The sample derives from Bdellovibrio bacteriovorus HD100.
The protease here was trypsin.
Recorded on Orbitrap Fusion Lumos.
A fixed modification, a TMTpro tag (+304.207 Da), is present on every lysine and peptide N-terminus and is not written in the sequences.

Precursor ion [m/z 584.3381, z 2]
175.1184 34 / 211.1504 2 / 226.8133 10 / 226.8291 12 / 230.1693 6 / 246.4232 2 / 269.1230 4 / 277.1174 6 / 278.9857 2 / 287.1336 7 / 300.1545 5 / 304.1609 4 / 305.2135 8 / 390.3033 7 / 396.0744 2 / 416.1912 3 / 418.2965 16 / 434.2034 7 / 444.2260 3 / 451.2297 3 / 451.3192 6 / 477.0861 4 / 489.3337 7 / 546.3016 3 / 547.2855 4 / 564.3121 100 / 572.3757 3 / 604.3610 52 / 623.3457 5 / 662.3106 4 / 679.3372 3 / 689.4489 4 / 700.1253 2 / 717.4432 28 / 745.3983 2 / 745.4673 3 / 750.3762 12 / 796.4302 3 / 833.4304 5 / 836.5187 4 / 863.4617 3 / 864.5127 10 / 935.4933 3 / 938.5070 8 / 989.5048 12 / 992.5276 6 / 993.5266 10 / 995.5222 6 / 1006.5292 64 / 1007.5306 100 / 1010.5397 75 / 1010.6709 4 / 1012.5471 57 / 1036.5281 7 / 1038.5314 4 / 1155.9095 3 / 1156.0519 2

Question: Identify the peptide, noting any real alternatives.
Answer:
1. IADLFER (99%)

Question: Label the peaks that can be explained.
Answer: 175.1184 -> y1+, 287.1336 -> y2-NH3+, 300.1545 -> internal-ADL, 304.1609 -> y2+, 305.2135 -> whole tag, 390.3033 -> a1+, 418.2965 -> b1+, 434.2034 -> y3-NH3+, 451.2297 -> y3+, 489.3337 -> b2+, 546.3016 -> y4-H2O+, 547.2855 -> y4-NH3+, 564.3121 -> y4+, 604.3610 -> b3+, 662.3106 -> y5-NH3+, 679.3372 -> y5+, 689.4489 -> a4+, 717.4432 -> b4+, 750.3762 -> y6+, 836.5187 -> a5+, 864.5127 -> b5+

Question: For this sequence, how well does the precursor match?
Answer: Theoretical m/z = 584.3383, thus error = -0.3 ppm.

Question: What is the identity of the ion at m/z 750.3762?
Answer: For m/z 750.3762, the assignment is y6+: the last 6 residues (ADLFER), charge 1+.